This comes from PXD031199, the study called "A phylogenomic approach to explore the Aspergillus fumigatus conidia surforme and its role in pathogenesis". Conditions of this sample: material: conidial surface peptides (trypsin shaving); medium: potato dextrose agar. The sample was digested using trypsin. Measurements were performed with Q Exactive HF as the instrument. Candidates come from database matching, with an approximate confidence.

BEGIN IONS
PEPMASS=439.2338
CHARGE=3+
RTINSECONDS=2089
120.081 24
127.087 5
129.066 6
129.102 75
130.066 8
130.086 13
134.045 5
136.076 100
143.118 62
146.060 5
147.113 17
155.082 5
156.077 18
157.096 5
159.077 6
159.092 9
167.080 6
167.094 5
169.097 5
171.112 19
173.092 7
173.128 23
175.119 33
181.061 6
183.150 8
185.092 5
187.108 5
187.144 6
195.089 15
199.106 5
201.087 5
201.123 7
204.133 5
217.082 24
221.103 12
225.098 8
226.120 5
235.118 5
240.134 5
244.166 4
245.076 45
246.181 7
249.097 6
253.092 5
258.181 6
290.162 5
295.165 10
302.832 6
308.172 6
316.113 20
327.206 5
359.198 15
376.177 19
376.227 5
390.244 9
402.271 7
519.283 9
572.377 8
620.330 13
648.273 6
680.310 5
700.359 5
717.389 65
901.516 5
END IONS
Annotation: y1 (175.119), y3 (390.244), y4 (519.283), y5 (620.330), y6 (717.389), y6 2+ (359.198), y8 (901.516), b2 (171.112), y6-NH3 (700.359), a2 (143.118), DEA internal (316.113)
Top candidate: GLDEALPTEKSR
Probability: 99%
Other contenders: none found
Mods: none; Chemical formula: C55H94N16O21; Calculated mass: 1314.6779 Da; Precursor error: +1.2 ppm; Share of listed intensity explained: 29%; Bonds covered: 7 of 11